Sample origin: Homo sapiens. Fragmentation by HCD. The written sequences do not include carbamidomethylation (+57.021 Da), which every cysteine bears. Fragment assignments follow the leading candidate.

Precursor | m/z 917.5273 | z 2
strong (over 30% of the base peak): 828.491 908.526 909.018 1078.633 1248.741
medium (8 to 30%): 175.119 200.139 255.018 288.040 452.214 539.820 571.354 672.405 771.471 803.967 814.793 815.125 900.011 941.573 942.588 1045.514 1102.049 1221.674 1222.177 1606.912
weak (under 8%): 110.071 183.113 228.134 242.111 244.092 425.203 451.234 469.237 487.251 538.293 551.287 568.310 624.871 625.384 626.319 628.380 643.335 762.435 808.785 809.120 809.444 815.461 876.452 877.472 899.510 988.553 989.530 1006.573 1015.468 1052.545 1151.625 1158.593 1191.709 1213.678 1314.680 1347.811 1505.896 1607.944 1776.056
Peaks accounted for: immonium H 110.071; y1 175.119; a2 200.139; b2 228.134; b5-H2O 469.237; b5 487.251; y10^2+ 539.820; b6-H2O 568.310; y5 571.354; y12^2+ 624.871; b7-NH3 626.319; b7 643.335; y6 672.405; y7 771.471; y16^2+ 803.967; y8 828.491; b9-NH3 876.452; parent-H2O^2+ 908.526; parent-NH3^2+ 909.018; y9 941.573; b10-H2O 988.553; b10-NH3 989.530; b10 1006.573; y10 1078.633; y11 1191.709; y12 1248.741; y13 1347.811; y15 1505.896; y16 1606.912
Assignment: QVTGTVGLHLGVTPSVIR
How sure: 0.99
PTMs: none
Mass error: -3.9 ppm
Backbone bonds with an ion: 12 of 17